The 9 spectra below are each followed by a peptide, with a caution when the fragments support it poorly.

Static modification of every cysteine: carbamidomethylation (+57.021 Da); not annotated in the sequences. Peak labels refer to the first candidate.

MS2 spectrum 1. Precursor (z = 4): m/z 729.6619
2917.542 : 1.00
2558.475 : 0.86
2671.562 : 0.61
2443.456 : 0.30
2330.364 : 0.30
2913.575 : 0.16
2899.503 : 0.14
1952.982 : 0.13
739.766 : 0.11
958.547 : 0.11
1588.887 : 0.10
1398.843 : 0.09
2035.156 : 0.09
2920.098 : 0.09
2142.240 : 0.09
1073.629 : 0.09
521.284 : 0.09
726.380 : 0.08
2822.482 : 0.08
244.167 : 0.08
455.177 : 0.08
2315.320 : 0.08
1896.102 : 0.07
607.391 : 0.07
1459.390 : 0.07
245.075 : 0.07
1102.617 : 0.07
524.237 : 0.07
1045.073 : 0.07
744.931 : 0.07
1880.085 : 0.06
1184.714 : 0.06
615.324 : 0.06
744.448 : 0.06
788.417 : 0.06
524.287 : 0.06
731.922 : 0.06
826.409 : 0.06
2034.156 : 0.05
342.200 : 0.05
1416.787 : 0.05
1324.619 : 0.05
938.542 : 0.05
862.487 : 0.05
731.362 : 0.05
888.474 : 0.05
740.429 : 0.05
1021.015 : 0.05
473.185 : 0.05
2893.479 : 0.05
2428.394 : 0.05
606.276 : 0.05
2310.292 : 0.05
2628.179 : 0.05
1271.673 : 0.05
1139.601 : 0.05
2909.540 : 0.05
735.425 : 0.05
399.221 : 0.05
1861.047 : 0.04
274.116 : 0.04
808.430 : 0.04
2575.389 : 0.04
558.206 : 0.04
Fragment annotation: 244.167 y2, 245.075 b2, 342.200 int. IDL, 455.177 b4-18, 473.185 b4, 607.391 y5, 739.766 y20^3, 744.448 y6, 958.547 y8, 1073.629 y19^2, 1184.714 y10, 1271.673 b23-17^2, 1398.843 y12, 1896.102 y17, 2330.364 y21, 2443.456 y22, 2558.475 y23, 2671.562 y24
Top hit: DEIDLLALHQAGQLTLILVDHHILPK
Match confidence: 99%
Alternative assignments: none found
Mods: none
Molecular formula: C133H219N35O38
Theoretical neutral mass: 2914.6280 Da
Matched intensity: 44%
Protein's organism: Mus musculus

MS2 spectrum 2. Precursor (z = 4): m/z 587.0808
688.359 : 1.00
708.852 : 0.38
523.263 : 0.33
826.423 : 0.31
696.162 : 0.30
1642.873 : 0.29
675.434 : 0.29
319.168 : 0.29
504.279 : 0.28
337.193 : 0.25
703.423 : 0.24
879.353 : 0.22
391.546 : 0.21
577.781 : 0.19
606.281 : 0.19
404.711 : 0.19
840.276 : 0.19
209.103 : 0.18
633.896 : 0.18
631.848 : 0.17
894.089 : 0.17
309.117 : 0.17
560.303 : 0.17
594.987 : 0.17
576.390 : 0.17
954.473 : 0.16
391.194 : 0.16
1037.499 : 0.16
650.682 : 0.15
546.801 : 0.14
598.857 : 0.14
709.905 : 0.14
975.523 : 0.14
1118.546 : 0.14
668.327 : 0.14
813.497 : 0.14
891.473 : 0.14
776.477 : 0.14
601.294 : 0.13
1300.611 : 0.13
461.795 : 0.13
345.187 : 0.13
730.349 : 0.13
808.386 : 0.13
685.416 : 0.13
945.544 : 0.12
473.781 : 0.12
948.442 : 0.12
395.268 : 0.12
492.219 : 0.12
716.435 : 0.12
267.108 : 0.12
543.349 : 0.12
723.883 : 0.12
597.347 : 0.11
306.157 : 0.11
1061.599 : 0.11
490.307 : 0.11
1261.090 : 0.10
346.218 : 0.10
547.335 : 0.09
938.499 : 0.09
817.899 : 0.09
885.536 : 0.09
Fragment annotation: 306.157 int. PAH, 391.194 y3, 504.279 y4, 685.416 b7-18, 688.359 y6, 703.423 b7, 708.852 y12^2, 808.386 y7-17, 954.473 y8, 1300.611 y11-17, 1642.873 y14
Top hit: VIGKPAHLIVSLYEHPSISER
Match confidence: 90%
Alternative assignments: none found
Mods: none
Molecular formula: C107H173N29O30
Theoretical neutral mass: 2344.2903 Da
Matched intensity: 26%
Protein's organism: Mus musculus

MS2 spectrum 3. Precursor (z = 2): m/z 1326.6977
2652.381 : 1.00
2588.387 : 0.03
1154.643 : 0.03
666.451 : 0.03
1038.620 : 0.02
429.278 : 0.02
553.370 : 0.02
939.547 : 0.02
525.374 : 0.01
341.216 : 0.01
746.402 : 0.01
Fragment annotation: 429.278 y4, 525.374 a6, 553.370 b6, 666.451 b7, 746.402 y7, 939.547 b10, 1038.620 b11, 2652.381 parent
Top hit: GVLIAVLDTGVDPGAPGM(+15.99)QVTTDGKPK
Match confidence: 60%
Alternative assignments: none found

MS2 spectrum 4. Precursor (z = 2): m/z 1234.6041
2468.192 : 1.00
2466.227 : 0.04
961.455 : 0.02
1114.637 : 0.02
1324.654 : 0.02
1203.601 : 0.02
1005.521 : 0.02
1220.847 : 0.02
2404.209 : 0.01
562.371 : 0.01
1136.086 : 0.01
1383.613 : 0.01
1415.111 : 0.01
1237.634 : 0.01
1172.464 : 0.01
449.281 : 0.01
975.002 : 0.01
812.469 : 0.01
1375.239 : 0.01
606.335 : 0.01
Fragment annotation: 449.281 b4, 562.371 b5, 812.469 b7, 961.455 y9, 1383.613 y12, 2468.192 parent
Top hit: LVVHLYSLCQM(+15.99)FPESASDSIR
Match confidence: 90%
Alternative assignments: none found
Mods: oxidation on M11
Molecular formula: C108H170N28O34S2
Theoretical neutral mass: 2467.1876 Da
Matched intensity: 83%
Protein's organism: Mus musculus

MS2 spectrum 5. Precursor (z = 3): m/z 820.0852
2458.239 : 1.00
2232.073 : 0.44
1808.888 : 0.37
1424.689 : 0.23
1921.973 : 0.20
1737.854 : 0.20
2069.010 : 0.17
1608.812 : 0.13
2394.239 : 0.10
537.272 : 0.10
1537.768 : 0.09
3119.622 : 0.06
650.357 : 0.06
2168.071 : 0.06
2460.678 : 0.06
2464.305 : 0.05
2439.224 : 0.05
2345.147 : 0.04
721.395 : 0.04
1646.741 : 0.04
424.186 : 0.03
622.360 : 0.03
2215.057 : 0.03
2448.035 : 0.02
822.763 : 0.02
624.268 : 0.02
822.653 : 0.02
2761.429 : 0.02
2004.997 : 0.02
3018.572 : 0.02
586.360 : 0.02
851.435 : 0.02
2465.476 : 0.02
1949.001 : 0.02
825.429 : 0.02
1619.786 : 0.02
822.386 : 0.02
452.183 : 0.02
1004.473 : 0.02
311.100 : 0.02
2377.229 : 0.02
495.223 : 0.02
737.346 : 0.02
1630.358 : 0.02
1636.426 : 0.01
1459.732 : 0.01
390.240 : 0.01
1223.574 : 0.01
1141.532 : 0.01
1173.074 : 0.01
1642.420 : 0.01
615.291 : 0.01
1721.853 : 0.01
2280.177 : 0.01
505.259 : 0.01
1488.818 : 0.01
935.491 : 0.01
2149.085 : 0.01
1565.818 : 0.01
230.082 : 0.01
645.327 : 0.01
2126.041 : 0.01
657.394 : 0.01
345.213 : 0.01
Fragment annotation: 390.240 b3, 424.186 int. LYM(+15.99), 495.223 int. YM(+15.99)LA, 505.259 y5, 537.272 b4, 586.360 b5-64, 622.360 a5, 650.357 b5, 657.394 b6-64, 721.395 b6, 851.435 b16-18^2, 1004.473 y10, 1141.532 y11, 1173.074 y22^2, 1424.689 y14, 1537.768 y15, 1608.812 y16, 1737.854 y17, 1808.888 y18, 1921.973 y19, 2004.997 y20-64, 2069.010 y20, 2126.041 b20, 2168.071 y21-64, 2215.057 y21-17, 2232.073 y21, 2345.147 y22, 2458.239 parent
Top hit: LLYM(+15.99)LAEALPVSHGAHFSGDVSK
Match confidence: 99%
Alternative assignments: none found
Mods: oxidation on M4
Molecular formula: C111H172N28O33S
Theoretical neutral mass: 2457.2362 Da
Matched intensity: 80%
Protein's organism: Mus musculus

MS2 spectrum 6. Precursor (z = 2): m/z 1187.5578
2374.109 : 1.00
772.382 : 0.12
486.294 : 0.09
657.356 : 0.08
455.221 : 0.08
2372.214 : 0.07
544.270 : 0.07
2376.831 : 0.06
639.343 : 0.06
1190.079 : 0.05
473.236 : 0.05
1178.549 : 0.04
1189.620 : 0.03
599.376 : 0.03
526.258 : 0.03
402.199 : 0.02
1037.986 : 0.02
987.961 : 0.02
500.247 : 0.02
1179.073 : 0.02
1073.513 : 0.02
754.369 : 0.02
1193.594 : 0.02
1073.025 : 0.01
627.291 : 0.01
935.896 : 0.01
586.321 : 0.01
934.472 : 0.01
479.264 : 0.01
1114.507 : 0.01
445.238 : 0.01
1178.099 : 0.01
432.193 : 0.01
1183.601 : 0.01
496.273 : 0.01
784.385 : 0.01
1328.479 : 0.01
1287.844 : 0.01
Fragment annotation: 402.199 b5, 445.238 a6, 455.221 b6-18, 473.236 b6, 486.294 y4, 526.258 b7-18, 544.270 b7, 599.376 y5, 639.343 b8-18, 657.356 b8, 754.369 b9-18, 772.382 b9, 1178.549 parent-18^2, 1183.601 y10-64, 2374.109 parent
Top hit: SAAATAALDPEEEWDAM(+15.99)LPELK
Match confidence: 90%
Alternative assignments: none found
Mods: oxidation on M17
Molecular formula: C103H160N24O38S
Theoretical neutral mass: 2373.1046 Da
Matched intensity: 78%
Protein's organism: Mus musculus

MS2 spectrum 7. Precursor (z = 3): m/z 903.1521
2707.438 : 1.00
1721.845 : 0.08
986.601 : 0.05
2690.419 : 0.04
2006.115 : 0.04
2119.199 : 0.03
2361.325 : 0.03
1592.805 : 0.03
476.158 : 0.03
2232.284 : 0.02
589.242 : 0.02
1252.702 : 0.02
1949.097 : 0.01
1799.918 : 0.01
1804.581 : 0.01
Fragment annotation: 476.158 b3, 589.242 b4, 986.601 y9, 1252.702 y11, 1592.805 b13, 1721.845 b14, 1949.097 y17, 2006.115 y18, 2119.199 y19, 2232.284 y20, 2361.325 y21, 2707.438 parent
Top hit: CWEILGHLLGYLHEPVVLGNIFK
Match confidence: 90%
Alternative assignments: none found
Mods: only the fixed ones
Molecular formula: C129H195N31O31S
Theoretical neutral mass: 2706.4356 Da
Matched intensity: 95%
Protein's organism: Mus musculus

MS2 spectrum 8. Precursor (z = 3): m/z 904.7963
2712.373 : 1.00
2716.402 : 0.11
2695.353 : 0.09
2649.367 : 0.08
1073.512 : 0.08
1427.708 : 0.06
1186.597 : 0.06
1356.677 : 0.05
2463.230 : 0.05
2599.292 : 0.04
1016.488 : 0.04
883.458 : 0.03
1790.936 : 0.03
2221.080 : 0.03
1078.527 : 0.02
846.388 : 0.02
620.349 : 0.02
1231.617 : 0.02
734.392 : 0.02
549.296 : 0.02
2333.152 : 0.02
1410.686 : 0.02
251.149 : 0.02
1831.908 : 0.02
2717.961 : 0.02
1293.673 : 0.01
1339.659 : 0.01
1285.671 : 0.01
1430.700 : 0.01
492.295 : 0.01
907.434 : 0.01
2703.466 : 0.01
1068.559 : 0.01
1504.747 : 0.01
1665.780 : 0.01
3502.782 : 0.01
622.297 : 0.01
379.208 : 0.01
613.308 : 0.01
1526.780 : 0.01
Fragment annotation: 251.149 b2, 379.208 b3, 492.295 b4, 549.296 y5, 620.349 b5, 734.392 b6, 846.388 y7, 883.458 parent-64^3, 1016.488 y9, 1073.512 y10, 1186.597 y11, 1231.617 y22^2, 1285.671 y12, 1356.677 b11, 1410.686 b12-17, 1427.708 b12, 1526.780 b13, 1831.908 y17, 2221.080 y20, 2599.292 y23, 2712.373 parent
Top hit: LHQLQNFNTLM(+15.99)AVIGGLCHSSISR
Match confidence: 98%
Alternative assignments: none found
Mods: oxidation on M11
Molecular formula: C116H190N36O35S2
Theoretical neutral mass: 2711.3636 Da
Matched intensity: 74%
Protein's organism: Mus musculus

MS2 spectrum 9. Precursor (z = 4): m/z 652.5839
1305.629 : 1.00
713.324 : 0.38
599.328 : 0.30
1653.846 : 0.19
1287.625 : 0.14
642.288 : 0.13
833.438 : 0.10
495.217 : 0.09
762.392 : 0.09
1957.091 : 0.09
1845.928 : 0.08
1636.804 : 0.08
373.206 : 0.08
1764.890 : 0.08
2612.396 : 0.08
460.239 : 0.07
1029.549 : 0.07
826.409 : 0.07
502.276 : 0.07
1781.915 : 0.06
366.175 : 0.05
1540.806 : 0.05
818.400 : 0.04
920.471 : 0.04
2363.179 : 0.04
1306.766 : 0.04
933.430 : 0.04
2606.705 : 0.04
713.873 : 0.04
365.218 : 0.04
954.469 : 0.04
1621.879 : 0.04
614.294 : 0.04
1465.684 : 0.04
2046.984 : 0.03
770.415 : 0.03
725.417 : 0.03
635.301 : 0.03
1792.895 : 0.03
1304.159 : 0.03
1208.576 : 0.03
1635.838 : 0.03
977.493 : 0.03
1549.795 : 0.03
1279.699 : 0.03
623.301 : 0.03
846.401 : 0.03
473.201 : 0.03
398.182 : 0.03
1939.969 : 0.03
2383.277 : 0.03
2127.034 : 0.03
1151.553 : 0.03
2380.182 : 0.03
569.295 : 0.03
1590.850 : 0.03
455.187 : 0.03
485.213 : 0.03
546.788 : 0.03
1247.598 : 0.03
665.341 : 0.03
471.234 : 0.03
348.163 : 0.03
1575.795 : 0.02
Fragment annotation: 348.163 b3-18, 365.218 y3, 366.175 b3, 398.182 int. LM(+15.99)H, 485.213 int. HEFA, 495.217 b4, 502.276 y4, 599.328 y5, 614.294 a5, 642.288 b5, 713.324 b6, 713.873 y12^2, 762.392 y6, 770.415 y13^2, 818.400 b14^2, 826.409 b7, 954.469 b8, 1029.549 y9, 1279.699 y11, 1304.159 parent^2, 1465.684 b12, 1653.846 y14, 1764.890 y15-17, 1781.915 y15, 1845.928 b16
Top hit: DLHEFALQNLM(+15.99)HIGPLYPHAFK
Match confidence: 99%
Alternative assignments: none found
Mods: oxidation on M11
Molecular formula: C122H179N31O31S
Theoretical neutral mass: 2606.3104 Da
Matched intensity: 44%
Protein's organism: Mus musculus

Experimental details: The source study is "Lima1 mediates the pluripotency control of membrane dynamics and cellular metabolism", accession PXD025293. The sample originates from Mus musculus. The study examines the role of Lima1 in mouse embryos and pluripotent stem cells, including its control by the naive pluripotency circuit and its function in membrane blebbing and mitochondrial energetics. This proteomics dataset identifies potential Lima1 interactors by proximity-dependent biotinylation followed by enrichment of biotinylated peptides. Digestion was done with trypsin. Data acquired on timsTOF Pro. Fragments with a clear isotope pattern were recalculated as singly charged ions.